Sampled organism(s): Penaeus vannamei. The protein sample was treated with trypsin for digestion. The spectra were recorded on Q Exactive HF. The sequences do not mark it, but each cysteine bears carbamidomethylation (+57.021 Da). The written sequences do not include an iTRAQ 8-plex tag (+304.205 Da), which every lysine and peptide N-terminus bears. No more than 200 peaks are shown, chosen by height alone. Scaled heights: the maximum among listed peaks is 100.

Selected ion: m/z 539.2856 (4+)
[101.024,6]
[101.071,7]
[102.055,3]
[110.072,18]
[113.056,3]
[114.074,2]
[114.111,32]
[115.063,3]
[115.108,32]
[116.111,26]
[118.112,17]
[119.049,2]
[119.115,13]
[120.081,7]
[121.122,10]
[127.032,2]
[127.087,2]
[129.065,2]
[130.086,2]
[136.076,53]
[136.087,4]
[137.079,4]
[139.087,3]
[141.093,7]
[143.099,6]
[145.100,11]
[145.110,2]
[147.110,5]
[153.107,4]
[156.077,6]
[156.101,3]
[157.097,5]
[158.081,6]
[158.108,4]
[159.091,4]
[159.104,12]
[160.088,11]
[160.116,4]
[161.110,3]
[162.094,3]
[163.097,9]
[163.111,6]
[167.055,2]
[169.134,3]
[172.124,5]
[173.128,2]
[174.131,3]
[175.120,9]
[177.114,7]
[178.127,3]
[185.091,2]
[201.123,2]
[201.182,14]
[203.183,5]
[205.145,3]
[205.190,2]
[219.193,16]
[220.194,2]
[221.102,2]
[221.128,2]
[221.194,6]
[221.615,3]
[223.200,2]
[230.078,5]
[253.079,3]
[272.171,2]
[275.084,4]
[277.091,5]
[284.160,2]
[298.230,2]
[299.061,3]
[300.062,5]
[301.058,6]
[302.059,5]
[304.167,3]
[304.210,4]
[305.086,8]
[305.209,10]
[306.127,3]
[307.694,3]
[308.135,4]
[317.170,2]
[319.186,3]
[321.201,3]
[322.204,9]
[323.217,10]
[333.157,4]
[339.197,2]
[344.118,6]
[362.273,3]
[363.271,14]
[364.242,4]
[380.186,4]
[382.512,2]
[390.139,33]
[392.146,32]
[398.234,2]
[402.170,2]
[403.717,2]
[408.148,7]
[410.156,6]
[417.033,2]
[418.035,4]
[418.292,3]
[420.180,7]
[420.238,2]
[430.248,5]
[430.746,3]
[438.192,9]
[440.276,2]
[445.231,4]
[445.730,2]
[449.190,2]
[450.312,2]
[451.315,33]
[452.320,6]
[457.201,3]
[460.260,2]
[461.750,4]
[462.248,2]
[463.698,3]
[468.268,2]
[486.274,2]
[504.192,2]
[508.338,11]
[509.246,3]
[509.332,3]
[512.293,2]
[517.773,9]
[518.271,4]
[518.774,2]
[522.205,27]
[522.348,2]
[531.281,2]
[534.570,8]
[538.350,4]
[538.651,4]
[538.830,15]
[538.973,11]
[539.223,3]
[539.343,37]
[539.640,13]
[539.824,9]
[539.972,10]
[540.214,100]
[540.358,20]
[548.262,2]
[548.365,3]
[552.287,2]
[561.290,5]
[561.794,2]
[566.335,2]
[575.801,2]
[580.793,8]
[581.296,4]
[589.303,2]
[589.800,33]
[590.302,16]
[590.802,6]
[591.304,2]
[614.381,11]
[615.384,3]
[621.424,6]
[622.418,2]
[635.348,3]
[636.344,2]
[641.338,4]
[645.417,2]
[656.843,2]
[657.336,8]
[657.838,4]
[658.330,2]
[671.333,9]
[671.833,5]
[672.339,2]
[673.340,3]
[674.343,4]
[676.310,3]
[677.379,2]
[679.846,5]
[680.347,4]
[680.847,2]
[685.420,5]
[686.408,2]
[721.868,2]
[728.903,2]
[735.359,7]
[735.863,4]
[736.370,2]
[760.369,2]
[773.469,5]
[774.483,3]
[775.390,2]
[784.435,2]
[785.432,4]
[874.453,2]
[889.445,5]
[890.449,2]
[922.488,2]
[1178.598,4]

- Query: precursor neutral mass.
  2153.113 Da. Working: subtract the proton mass 1.00728 from the m/z, then multiply by 4.

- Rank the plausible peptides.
  1. TRDEIDSGYQAYK 0.99

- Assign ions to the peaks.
  Q immonium at 101.071, E immonium at 102.055, tag reporter at 114.111, tag reporter at 115.108, tag reporter at 116.111, tag reporter at 118.112, tag reporter at 119.115, tag reporter at 121.122, Y immonium at 136.076, Y immonium M+1 at 137.079, y2++ at 307.694, b3++ at 339.197, b4++ at 403.717, y1 at 451.315, y1 M+1 at 452.320, b5++ at 460.260, b6++ at 517.773, b6++ M+1 at 518.271, b6++ M+2 at 518.774, b7-H2O++ at 552.287, b7++ at 561.290, b7++ M+1 at 561.794, b8-H2O++ at 580.793, b8-H2O++ M+1 at 581.296, b8++ at 589.800, b8++ M+1 at 590.302, b8++ M+2 at 590.802, b8++ M+3 at 591.304, y2 at 614.381, y2 M+1 at 615.384, b9++ at 671.333, b9++ M+1 at 671.833, b9++ M+2 at 672.339, y3 at 685.420, b10++ at 735.359, b10++ M+1 at 735.863, b10++ M+2 at 736.370, b8 at 1178.598

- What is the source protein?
  Caspase 2 (R4PWN6), residues 201 to 213.